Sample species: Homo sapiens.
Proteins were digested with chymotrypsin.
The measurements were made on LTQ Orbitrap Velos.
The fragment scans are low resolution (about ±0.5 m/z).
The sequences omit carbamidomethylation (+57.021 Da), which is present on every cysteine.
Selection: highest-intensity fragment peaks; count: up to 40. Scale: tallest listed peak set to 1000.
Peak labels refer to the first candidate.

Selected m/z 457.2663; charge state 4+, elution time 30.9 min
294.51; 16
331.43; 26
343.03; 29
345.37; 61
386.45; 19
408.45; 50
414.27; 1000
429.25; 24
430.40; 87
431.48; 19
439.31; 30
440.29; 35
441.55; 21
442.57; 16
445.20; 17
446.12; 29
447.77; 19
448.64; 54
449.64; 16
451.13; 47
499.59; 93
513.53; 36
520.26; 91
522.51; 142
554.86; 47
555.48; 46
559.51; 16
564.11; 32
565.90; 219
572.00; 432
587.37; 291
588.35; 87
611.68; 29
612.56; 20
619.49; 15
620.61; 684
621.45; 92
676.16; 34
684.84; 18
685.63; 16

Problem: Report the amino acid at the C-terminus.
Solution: Leucine or isoleucine (L/I).

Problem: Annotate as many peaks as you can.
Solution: 331.43 -> y3; 522.51 -> y9²⁺; 572.00 -> y10²⁺; 620.61 -> y11²⁺; 414.27 -> y11³⁺; 345.37 -> b3; 587.37 -> b5; 499.59 -> b13³⁺; 565.90 -> b15³⁺; 429.25 -> y4-NH3; 440.29 -> b4-H2O; 430.40 -> a4; 588.35 -> b5 isotope

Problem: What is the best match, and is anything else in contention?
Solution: RSTLEPVEKALRDAKL
P(correct): 0.99